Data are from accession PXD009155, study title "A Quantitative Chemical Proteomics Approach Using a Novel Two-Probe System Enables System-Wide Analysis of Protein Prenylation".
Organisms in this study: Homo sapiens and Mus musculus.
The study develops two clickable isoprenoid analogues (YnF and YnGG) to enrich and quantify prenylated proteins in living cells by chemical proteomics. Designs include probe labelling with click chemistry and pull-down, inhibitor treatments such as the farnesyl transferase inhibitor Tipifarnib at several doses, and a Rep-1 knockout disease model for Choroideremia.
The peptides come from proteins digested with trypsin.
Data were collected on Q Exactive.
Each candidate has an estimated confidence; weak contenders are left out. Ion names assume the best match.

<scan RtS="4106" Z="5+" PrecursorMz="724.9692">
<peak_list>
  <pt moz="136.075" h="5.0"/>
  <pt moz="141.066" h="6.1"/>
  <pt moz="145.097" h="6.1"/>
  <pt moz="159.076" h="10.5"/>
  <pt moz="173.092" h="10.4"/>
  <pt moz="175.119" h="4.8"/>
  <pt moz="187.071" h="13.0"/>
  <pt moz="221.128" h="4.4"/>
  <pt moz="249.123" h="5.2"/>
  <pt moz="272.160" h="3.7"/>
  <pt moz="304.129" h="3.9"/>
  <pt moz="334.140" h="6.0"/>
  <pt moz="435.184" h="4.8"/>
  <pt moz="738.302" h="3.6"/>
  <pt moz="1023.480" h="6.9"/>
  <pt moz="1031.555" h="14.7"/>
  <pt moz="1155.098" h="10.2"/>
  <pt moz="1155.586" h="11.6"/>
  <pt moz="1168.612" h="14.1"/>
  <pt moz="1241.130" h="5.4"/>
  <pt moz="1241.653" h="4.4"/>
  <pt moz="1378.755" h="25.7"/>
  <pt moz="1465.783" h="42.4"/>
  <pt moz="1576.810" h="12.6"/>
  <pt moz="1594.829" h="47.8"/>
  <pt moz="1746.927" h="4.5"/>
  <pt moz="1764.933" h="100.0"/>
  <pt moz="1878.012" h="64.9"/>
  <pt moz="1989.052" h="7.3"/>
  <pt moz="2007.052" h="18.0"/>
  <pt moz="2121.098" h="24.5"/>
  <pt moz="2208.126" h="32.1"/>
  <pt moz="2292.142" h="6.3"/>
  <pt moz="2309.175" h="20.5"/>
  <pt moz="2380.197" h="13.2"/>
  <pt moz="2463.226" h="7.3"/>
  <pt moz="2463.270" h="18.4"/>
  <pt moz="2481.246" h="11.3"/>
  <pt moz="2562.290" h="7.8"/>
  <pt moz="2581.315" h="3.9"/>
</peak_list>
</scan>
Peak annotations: 175.119 = y1+ +R | 1031.555 = y9+ | 1168.612 = y10+ +H | 1378.755 = y12+ +PL | 1465.783 = y13+ +S | 1594.829 = y14+ +E | 1764.933 = y15+ +K[Acetyl] | 1878.012 = y16+ +I | 2007.052 = y17+ +E | 2121.098 = y18+ +N | 2208.126 = y19+ +S | 2309.175 = y20+ +T | 1155.098 = y20++ | 2380.197 = y21+ +A | 2481.246 = y22+ +T | 1241.130 = y22++ | 187.071 = b2+ +GE | 334.140 = b3+ +F | 435.184 = b4+ +T | 1576.810 = y14-H2O+ | 1746.927 = y15-H2O+ | 1989.052 = y17-H2O+ | 2292.142 = y20-NH3+ | 2463.270 = y22-H2O+ | 2562.290 = y23-H2O+ | 738.302 = b7-H2O+ | 1023.480 = b10-H2O+ | 159.076 = a2+ | 145.097 = internal TA-CO | 173.092 = internal TA | 221.128 = internal FT-CO | 249.123 = internal FT | 272.160 = internal TAV | 136.075 = imm Y
Sequences that fit:
  GEFTGTYITAVTATSNEIK[Acetyl]ESPLHGTQNTINKR	85%
  other	15%
Chemical formula: C156H250N44O55; Error: -0.6 ppm; Share of listed intensity explained: 94%; Cleavages seen: 17 of 32; Protein's organism: Gallus gallus; Precursor neutral mass: 3619.810 Da; Residues the ladder does not order: G1-E2, G5-V11, P22-L23, G25-K32